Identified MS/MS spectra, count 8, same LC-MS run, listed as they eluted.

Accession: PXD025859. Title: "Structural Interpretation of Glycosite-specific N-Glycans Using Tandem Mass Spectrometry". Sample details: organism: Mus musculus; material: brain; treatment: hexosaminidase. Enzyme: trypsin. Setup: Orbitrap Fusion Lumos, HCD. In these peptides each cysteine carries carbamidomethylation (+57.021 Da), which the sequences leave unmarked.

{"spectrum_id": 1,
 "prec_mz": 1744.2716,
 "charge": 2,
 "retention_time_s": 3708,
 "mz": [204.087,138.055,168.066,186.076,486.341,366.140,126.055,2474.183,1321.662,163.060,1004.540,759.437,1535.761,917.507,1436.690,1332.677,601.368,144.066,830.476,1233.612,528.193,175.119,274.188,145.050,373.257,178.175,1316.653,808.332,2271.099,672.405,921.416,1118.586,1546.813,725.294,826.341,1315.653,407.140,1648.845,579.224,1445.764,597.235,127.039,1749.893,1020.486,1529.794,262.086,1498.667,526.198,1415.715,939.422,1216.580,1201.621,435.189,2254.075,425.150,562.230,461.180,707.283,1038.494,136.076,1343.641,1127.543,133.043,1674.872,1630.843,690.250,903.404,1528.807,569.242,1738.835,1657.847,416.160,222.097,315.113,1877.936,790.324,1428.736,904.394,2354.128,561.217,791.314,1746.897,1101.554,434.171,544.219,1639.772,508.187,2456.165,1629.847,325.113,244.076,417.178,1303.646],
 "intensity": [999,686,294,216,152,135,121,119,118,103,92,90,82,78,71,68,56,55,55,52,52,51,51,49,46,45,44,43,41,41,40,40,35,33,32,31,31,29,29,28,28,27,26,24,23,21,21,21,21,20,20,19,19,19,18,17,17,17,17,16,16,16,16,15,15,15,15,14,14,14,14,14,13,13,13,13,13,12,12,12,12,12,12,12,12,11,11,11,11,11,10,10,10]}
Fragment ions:
133.043  C(cam) immonium
136.076  Y immonium
138.055  HexNAc fragment oxonium
144.066  HexNAc fragment oxonium
168.066  HexNAc-2H2O oxonium
175.119  y1
186.076  HexNAc-H2O oxonium
204.087  HexNAc oxonium
244.076  int TC-H2O
262.086  int TC
274.188  y2
366.140  HexHexNAc oxonium
373.257  y3
407.140  b3-H2O
425.150  b3
434.171  int TCTA
461.180  int CTAQ
486.341  y4
508.187  b4-H2O
526.198  b4
528.193  Hex2HexNAc oxonium
569.242  a5
579.224  b5-H2O
597.235  b5
601.368  y5
672.405  y6
707.283  b6-H2O
725.294  b6
759.437  y7
808.332  b7-H2O
826.341  b7
830.476  y8
917.507  y9
921.416  b8-H2O
939.422  b8
1004.540  y10
1020.486  b9-H2O
1038.494  b9
1101.554  y11-NH3
1118.586  y11
1216.580  y12-NH3
1233.612  y12
1315.653  y13-NH3
1316.653  y13-NH3 iso1
1332.677  y13
1428.736  y14-NH3
1445.764  y14
1528.807  y15-H2O
1529.794  y15-NH3
1546.813  y15
1657.847  y16-NH3
1674.872  y16
2271.099  Y0
2474.183  Y1
Sequence: YTCTAQTIVDN(+1216.42)SSASADLVVR (high)

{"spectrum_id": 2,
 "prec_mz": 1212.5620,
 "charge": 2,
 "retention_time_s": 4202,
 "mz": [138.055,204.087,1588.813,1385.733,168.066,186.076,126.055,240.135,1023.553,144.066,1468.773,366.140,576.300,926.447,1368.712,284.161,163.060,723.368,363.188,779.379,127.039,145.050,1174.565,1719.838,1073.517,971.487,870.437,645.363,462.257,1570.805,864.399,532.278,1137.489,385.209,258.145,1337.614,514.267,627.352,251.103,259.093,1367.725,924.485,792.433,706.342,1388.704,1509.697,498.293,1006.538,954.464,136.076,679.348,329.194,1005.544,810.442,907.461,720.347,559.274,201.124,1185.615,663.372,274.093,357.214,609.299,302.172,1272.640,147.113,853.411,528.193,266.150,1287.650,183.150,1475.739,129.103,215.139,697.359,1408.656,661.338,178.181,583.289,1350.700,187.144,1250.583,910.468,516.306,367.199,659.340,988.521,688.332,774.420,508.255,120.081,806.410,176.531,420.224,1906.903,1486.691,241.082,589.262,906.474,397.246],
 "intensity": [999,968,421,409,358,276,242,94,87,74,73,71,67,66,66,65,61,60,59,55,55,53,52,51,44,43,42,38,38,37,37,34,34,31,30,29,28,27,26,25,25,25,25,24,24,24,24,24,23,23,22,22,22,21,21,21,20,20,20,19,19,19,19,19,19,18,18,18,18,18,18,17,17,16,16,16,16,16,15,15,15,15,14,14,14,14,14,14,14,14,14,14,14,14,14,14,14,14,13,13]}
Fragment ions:
120.081  F immonium
129.103  y1-H2O
138.055  HexNAc fragment oxonium
144.066  HexNAc fragment oxonium
147.113  y1
168.066  HexNAc-2H2O oxonium
186.076  HexNAc-H2O oxonium
187.144  int TL-CO
201.124  b2
204.087  HexNAc oxonium
215.139  int TL
258.145  y2-H2O
284.161  b3-H2O
302.172  b3
363.188  y3
366.140  HexHexNAc oxonium
397.246  b4-H2O
462.257  y4
498.293  b5-H2O
508.255  int FFNV
516.306  b5
528.193  Hex2HexNAc oxonium
559.274  y5-NH3
576.300  y5
645.363  b6-H2O
663.372  b6
706.342  y6-NH3
723.368  y6
792.433  b7-H2O
810.442  b7
853.411  y7-NH3
870.437  y7
906.474  b8-H2O
907.461  b8-NH3
924.485  b8
954.464  y8-NH3
971.487  y8
1005.544  b9-H2O
1023.553  b9
1185.615  y10
1272.640  y11
1385.733  Y0
1588.813  Y1
Sequence: LSTLTFFNVSEK carrying about 1038 Da of N-glycan of unsettled composition (high)

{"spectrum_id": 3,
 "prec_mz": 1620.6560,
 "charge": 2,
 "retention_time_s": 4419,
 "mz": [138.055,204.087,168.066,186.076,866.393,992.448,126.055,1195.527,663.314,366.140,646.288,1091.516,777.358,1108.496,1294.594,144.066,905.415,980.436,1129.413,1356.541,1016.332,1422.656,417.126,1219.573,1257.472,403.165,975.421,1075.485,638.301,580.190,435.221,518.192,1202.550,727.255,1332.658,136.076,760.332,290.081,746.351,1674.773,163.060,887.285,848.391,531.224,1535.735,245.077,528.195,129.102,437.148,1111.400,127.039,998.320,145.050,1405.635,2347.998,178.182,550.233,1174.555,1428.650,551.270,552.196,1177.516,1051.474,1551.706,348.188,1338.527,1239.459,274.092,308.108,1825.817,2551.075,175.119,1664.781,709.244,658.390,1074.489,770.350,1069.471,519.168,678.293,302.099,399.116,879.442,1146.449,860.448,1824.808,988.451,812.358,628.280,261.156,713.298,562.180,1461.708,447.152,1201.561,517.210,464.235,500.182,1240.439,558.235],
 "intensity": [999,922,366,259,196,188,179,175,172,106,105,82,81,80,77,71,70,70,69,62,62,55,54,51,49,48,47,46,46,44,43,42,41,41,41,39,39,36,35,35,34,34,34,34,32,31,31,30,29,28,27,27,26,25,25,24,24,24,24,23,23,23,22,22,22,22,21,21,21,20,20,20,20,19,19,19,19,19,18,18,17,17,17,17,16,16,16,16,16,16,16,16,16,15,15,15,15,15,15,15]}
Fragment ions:
129.102  y1-H2O
138.055  HexNAc fragment oxonium
144.066  HexNAc fragment oxonium
168.066  HexNAc-2H2O oxonium
186.076  HexNAc-H2O oxonium
204.087  HexNAc oxonium
261.156  y2
274.092  NeuAc-H2O oxonium
348.188  y3
366.140  HexHexNAc oxonium
403.165  int PMSS
435.221  y4
517.210  int PMSSN
528.195  Hex2HexNAc oxonium
646.288  y6-NH3
663.314  y6
760.332  y7-NH3
777.358  y7
848.391  y8
905.415  y9
975.421  y10-NH3
992.448  y10
1091.516  Y0
1294.594  Y1
Sequence: VSGANPMSSNK plus an N-glycan near 2148 Da; its composition is open, taking the precursor as the M+1 isotope peak (high)

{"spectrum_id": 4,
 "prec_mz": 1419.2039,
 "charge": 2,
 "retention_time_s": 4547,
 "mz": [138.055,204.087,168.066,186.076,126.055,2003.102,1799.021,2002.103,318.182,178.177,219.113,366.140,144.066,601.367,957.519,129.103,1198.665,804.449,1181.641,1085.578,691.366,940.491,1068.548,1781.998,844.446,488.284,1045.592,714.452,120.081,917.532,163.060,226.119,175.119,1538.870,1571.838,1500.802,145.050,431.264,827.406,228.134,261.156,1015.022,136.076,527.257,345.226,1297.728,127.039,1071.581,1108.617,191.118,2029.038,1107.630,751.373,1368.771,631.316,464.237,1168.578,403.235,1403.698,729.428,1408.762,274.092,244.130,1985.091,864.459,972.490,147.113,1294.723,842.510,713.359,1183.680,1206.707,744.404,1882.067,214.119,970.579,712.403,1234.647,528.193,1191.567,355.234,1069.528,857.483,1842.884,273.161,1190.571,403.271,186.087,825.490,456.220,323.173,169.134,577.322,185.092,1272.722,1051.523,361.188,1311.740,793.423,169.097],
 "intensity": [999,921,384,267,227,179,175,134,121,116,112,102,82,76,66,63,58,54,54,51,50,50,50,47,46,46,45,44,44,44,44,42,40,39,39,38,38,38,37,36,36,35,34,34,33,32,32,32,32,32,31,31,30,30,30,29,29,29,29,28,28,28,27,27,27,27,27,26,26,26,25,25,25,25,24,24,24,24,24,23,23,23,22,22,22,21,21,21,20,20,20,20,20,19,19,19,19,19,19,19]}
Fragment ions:
120.081  F immonium
129.103  y1-H2O
138.055  HexNAc fragment oxonium
144.066  HexNAc fragment oxonium
147.113  y1
168.066  HexNAc-2H2O oxonium
186.076  HexNAc-H2O oxonium
186.087  int AN
191.118  a2
204.087  HexNAc oxonium
219.113  b2
228.134  int NL
244.130  y2-NH3
261.156  y2
318.182  b3
355.234  int LQI
366.140  HexHexNAc oxonium
403.271  a4
431.264  b4
456.220  int NNNL
488.284  y4
528.193  Hex2HexNAc oxonium
601.367  y5
713.359  b7-NH3
714.452  y6
825.490  y7-NH3
827.406  b8-NH3
842.510  y7
940.491  b9-NH3
957.519  b9
1068.548  b10-NH3
1085.578  b10
1181.641  b11-NH3
1183.680  y10
1198.665  b11
1294.723  b12-NH3
1297.728  y11
1311.740  b12
1368.771  y12
1408.762  b13-NH3
1538.870  b14
1799.021  Y0
2002.103  Y1
2003.102  Y1 iso1
Sequence: FAVLANNNLQILNINK plus an N-glycan near 1038 Da; its composition is open (high)

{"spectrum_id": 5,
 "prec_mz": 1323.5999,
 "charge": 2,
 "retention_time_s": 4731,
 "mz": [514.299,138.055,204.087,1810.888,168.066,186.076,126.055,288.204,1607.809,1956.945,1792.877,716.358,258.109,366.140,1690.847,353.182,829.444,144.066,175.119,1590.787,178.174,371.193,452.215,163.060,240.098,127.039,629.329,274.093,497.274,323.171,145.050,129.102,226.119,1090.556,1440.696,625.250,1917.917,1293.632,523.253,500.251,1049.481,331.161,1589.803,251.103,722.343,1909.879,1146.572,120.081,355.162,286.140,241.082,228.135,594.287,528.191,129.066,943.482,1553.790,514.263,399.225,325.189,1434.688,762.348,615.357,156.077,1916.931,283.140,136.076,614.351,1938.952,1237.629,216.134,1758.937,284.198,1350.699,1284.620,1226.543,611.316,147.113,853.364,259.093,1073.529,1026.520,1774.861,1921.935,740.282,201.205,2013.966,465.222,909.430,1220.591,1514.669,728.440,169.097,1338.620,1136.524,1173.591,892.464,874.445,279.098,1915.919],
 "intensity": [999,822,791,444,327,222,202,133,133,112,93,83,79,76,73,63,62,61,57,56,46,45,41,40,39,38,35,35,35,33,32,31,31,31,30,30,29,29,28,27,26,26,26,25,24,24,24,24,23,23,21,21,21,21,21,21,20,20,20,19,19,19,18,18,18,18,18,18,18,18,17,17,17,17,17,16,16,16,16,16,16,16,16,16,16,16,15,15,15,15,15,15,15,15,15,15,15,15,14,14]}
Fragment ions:
120.081  F immonium
138.055  HexNAc fragment oxonium
144.066  HexNAc fragment oxonium
168.066  HexNAc-2H2O oxonium
175.119  y1
186.076  HexNAc-H2O oxonium
204.087  HexNAc oxonium
228.135  int NL
240.098  b2-H2O
241.082  b2-NH3
258.109  b2
288.204  y2
353.182  b3-H2O
366.140  HexHexNAc oxonium
371.193  b3
497.274  y4-NH3
500.251  b4-H2O
514.299  y4
528.191  Hex2HexNAc oxonium
611.316  y5-H2O
629.329  y5
716.358  y6
762.348  b6-NH3
829.444  y7
874.445  b7-H2O
892.464  b7
943.482  y8
1073.529  y9-NH3
1090.556  y9
1220.591  y10-NH3
1237.629  y10
1350.699  y11
1607.809  Y0
1810.888  Y1
1956.945  Y1+Fuc
2013.966  Y2
Sequence: EQLFFN(+1038.38)LSDPELR (high)

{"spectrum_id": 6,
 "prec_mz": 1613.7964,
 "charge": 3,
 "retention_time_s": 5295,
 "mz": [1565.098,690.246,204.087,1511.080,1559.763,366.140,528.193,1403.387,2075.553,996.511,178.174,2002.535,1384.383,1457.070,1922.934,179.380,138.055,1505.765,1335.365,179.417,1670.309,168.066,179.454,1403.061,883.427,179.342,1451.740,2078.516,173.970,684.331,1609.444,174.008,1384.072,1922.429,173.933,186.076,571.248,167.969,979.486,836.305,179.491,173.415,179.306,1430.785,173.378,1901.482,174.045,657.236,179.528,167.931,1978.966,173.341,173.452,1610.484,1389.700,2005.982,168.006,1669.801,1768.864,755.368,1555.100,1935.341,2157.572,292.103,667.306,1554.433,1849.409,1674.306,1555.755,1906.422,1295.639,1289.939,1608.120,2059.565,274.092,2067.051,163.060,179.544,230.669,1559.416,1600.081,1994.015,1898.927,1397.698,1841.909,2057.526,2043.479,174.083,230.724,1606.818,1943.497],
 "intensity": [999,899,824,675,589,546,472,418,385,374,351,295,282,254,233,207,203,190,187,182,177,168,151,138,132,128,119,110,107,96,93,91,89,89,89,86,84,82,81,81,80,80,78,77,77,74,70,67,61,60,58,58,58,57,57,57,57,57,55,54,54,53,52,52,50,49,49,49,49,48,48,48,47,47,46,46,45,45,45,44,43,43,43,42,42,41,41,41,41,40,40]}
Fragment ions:
138.055  HexNAc fragment oxonium
168.066  HexNAc-2H2O oxonium
186.076  HexNAc-H2O oxonium
204.087  HexNAc oxonium
366.140  HexHexNAc oxonium
528.193  Hex2HexNAc oxonium
571.248  b6
667.306  b7-NH3
684.331  b7
755.368  b8
883.427  b9
979.486  b10-NH3
996.511  b10
1335.365  Y1^3
1403.061  Y2^3
1403.387  Y2^3 iso1
1430.785  y13
1451.740  Y2+Fuc^3
1457.070  Y3^3
1511.080  Y4^3
1565.098  Y5^3
2002.535  Y1^2
2075.553  Y1+Fuc^2
Sequence: NNEGGVIAQLPSDVTSFN(+1038.38)QTGLKPGEEYIVNVVALK (high)

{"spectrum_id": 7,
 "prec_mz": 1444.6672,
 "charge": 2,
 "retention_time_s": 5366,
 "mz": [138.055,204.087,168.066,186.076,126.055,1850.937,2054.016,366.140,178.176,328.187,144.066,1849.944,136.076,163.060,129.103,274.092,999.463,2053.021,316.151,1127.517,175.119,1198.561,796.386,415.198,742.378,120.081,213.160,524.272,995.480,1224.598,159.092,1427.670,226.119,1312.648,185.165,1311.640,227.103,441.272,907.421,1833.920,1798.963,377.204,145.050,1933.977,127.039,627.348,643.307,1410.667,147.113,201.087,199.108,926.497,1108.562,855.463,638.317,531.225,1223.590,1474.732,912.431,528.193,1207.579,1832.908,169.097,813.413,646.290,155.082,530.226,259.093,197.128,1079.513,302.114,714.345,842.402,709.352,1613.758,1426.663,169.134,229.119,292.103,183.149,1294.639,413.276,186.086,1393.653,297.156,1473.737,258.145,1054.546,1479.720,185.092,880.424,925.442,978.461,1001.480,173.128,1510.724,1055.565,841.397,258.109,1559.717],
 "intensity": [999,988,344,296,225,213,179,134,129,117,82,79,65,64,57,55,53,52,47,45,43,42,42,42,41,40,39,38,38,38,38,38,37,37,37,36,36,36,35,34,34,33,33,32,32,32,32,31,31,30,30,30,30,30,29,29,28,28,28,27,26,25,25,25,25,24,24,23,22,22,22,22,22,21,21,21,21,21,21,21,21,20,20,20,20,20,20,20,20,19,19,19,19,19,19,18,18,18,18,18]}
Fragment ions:
120.081  F immonium
129.103  y1-H2O
138.055  HexNAc fragment oxonium
144.066  HexNAc fragment oxonium
147.113  y1
159.092  W immonium
168.066  HexNAc-2H2O oxonium
185.165  a2
186.076  HexNAc-H2O oxonium
186.086  int AN
204.087  HexNAc oxonium
213.160  b2
229.119  int ID
258.145  y2-H2O
302.114  int WD
328.187  b3
366.140  HexHexNAc oxonium
377.204  y3
413.276  a4
415.198  int DLW
441.272  b4
524.272  y4
528.193  Hex2HexNAc oxonium
530.226  int DLWD
627.348  b5
638.317  y5
709.352  y6
742.378  b6
796.386  y7
855.463  b7
907.421  y8-NH3
926.497  b8
978.461  y9-NH3
995.480  y9
1108.562  y10
1223.590  y11
1224.598  y11 iso1
1473.737  b13
1474.732  b13 iso1
1849.944  Y0
2053.021  Y1
Sequence: VIDLWDLAQSANFTEK, glycosylated (about 1038 Da of glycan, composition uncertain) (high)

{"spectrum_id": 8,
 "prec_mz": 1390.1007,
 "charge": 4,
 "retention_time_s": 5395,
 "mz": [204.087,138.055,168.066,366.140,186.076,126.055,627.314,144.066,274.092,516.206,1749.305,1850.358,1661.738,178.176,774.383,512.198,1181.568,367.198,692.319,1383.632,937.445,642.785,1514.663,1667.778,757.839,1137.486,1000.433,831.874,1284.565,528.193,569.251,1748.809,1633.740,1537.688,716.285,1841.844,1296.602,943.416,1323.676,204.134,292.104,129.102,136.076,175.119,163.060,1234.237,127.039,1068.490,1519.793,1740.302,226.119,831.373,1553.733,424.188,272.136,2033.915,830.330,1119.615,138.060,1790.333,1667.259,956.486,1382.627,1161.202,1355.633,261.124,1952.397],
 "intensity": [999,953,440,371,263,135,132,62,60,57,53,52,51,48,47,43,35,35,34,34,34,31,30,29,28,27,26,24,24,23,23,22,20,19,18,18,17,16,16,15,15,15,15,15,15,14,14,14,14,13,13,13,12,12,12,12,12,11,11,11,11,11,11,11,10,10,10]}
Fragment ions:
129.102  y1-H2O
136.076  Y immonium
138.055  HexNAc fragment oxonium
144.066  HexNAc fragment oxonium
168.066  HexNAc-2H2O oxonium
186.076  HexNAc-H2O oxonium
204.087  HexNAc oxonium
204.134  y2
261.124  int PY
272.136  b2
366.140  HexHexNAc oxonium
367.198  y3
424.188  int PYY
512.198  HexHexNAcFuc oxonium
516.206  b4
528.193  Hex2HexNAc oxonium
569.251  b10^2
627.314  y5
642.785  b11^2
692.319  b12^2
716.285  b6
757.839  b13^2
774.383  y6
830.330  b7
831.373  b14^2
831.874  b14^2 iso1
937.445  y7
943.416  b8
1000.433  b9
1068.490  y8
1137.486  b10
1181.568  y9
1284.565  b11
1296.602  y10
1355.633  a12
1383.632  b12
1514.663  b13
1553.733  y13
1633.740  a14
1661.738  b14
1667.778  y14
1748.809  Y0^2
1749.305  Y0^2 iso1
1850.358  Y1^2
Sequence: RDEDAENLGHFVMFPANGSIDLMYFPYYGK with an N-glycan of about 2061 Da, composition not settled (high)